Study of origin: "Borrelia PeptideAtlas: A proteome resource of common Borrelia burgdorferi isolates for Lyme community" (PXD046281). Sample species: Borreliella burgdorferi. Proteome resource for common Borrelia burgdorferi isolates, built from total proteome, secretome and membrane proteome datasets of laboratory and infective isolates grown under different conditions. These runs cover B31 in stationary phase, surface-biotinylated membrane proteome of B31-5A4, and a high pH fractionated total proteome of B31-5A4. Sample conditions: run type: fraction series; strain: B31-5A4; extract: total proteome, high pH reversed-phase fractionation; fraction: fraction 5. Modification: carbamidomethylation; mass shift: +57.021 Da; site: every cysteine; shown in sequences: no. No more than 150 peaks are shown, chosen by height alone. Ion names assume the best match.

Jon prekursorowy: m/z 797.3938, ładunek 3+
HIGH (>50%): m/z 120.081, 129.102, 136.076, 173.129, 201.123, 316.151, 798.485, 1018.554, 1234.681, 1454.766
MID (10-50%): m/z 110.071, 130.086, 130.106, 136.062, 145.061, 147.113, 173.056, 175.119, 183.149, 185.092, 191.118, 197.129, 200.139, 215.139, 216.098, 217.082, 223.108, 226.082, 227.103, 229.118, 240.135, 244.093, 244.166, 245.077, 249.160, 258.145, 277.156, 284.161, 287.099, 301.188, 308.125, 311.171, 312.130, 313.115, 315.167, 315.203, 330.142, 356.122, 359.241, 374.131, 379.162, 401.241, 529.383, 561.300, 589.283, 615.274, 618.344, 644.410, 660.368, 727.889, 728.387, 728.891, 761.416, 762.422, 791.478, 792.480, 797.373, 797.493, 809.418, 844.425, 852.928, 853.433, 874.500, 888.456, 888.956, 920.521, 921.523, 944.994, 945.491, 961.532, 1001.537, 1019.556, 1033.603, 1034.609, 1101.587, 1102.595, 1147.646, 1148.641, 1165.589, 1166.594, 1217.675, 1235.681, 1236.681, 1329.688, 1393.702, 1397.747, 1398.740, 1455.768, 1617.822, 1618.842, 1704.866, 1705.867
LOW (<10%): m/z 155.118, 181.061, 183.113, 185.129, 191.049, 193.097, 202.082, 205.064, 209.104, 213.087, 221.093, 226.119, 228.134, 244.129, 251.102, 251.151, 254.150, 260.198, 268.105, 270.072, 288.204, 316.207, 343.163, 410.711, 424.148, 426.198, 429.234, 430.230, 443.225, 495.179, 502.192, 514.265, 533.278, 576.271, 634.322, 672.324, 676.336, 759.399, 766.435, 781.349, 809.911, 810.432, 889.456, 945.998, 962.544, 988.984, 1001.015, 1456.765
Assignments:
- immonium F, 120.08
- immonium Y, 136.08
- y1, 175.12
- y2, 288.20
- int(SYG), 308.13
- int(SNL), 315.17
- int(ASYG), 379.16
- y4, 529.38
- y5, 644.41
- y12(2+), 727.89
- y12(2+) M+1, 728.39
- y12(2+) M+2, 728.89
- y6, 791.48
- y6 M+1, 792.48
- y13(2+), 809.42
- y13(2+) M+1, 809.91
- y14-17(2+), 844.43
- y14(2+), 852.93
- y15(2+), 888.46
- y7, 920.52
- y7 M+1, 921.52
- y16(2+), 944.99
- y16(2+) M+1, 945.49
- y16(2+) M+2, 946.00
- y8, 1033.60
- y8 M+1, 1034.61
- y9, 1147.65
- y9 M+1, 1148.64
- y10, 1234.68
- y10 M+1, 1235.68
- y10 M+2, 1236.68
- y11, 1397.75
- y11 M+1, 1398.74
- y12, 1454.77
- y12 M+1, 1455.77
- y12 M+2, 1456.77
- y13, 1617.82
- y13 M+1, 1618.84
- y14, 1704.87
- y14 M+1, 1705.87
Leading candidate: [Acetyl]-EN[Deamidated]SQLASYGYSNLEFDKLIR
Confidence in the match: 0.80
Alternative assignments: [Acetyl]-ENSQLASYGYSNLEFDKLIR with an M+1 precursor (prob. 0.15)
A deamidated peptide is hard to tell from a heavier isotope of the unmodified one.